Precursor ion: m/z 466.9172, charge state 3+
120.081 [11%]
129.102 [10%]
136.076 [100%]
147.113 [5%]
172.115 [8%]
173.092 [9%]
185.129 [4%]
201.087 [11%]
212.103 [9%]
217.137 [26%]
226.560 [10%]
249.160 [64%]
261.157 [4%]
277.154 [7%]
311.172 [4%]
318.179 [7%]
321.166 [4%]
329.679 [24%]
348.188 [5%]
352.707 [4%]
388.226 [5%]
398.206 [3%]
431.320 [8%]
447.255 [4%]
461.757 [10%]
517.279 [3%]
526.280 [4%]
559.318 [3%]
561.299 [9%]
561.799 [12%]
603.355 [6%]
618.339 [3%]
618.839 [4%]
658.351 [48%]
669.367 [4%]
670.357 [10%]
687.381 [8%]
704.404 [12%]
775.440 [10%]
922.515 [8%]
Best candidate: YLAEFATGDKRK, 0.99
Chemical formula: C63H99N17O19
Calculated monoisotopic mass: 1397.7303 Da
Explained intensity: 63%
Stretches of unproven order: G8-R11
Labelled peaks:
120.081 [11%] <imm(F)>
129.102 [10%] <y(1)-H2O>
136.076 [100%] <imm(Y)>
147.113 [5%] <y(1)>
172.115 [8%] <none>
173.092 [9%] <int AT>
185.129 [4%] <int LA>
201.087 [11%] <int AE>
212.103 [9%] <none>
217.137 [26%] <none>
226.560 [10%] <none>
249.160 [64%] <a(2)>
261.157 [4%] <none>
277.154 [7%] <b(2)>
311.172 [4%] <none>
318.179 [7%] <none>
321.166 [4%] <none>
329.679 [24%] <none>
348.188 [5%] <b(3)>
352.707 [4%] <y(6)++>
388.226 [5%] <y(7)++>
398.206 [3%] <none>
431.320 [8%] <none>
447.255 [4%] <none>
461.757 [10%] <y(8)++>
517.279 [3%] <y(9)-H2O++>
526.280 [4%] <y(9)++>
559.318 [3%] <none>
561.299 [9%] <none>
561.799 [12%] <y(10)++>
603.355 [6%] <y(5)>
618.339 [3%] <y(11)++>
618.839 [4%] <y(11)++ M+1>
658.351 [48%] <none>
669.367 [4%] <none>
670.357 [10%] <none>
687.381 [8%] <y(6)-NH3>
704.404 [12%] <y(6)>
775.440 [10%] <y(7)>
922.515 [8%] <y(8)>

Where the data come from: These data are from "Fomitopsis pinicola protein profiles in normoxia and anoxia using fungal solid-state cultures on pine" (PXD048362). Species: Fomitopsis pinicola. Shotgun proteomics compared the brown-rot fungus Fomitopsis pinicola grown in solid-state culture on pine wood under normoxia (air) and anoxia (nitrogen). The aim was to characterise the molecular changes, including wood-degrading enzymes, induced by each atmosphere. Proteolytic enzyme: trypsin. Acquired on Orbitrap Exploris 480.